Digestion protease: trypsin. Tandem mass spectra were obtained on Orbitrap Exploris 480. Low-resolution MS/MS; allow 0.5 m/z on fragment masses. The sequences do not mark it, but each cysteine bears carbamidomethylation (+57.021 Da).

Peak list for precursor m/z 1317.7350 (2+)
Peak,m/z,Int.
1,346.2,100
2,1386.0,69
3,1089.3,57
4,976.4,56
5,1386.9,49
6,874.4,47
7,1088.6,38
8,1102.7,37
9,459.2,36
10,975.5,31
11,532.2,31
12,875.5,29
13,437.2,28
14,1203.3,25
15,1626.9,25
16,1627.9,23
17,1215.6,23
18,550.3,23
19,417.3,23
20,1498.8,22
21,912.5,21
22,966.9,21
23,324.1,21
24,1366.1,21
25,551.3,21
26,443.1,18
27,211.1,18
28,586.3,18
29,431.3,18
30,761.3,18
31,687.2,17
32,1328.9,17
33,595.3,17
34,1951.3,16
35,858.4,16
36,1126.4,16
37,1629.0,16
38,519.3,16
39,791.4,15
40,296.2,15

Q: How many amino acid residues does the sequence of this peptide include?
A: 23 amino acid residues.

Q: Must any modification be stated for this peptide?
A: None.

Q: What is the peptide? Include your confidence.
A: TEDIPEPLIQLGLLLDLTKDIER
Chance of being right: 0.99

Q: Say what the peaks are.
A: b3+ (346.2) | y3+ (417.3) | a4+ (431.3) | b4+ (459.2) | y4+ (532.2) | y6+ (761.3) | y7+ (874.4) | y7+ isotope (875.5) | y17++ (975.5) | y19++ (1088.6) | y9+ (1102.7) | y10+ (1215.6) | y11+ (1328.9) | y12+ (1386.0) | y12+ isotope (1386.9) | y13+ (1498.8) | y14+ (1626.9)

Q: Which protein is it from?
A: Bet v I/Major latex protein domain-containing protein (LOC101264312, A0A3Q7FZ65), residues 120 to 142.